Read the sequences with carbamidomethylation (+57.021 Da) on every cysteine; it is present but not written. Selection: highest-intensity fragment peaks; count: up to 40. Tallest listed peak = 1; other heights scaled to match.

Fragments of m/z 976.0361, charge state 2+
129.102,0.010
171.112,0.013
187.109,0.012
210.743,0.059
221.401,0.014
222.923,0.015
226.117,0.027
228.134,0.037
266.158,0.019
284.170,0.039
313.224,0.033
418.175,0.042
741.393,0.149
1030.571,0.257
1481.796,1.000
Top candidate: VAGLEPQQVTDLVVAFHK
Certainty: 60%
Peak labels:
* 284.170 = y2
* 1481.796 = y13
* 171.112 = b2
* 228.134 = b3
* 129.102 = y1-H2O
* 226.117 = internal-PQ

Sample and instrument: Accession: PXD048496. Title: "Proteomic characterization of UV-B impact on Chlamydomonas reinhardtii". Taxon: Chlamydomonas reinhardtii. Sample details: material: cells, membrane-enriched pellet; treatment: control (UV-B blocked); time: 16 h; medium: High Salt Medium. Digestion protease: trypsin. What were the spectra measured on? Q Exactive HF.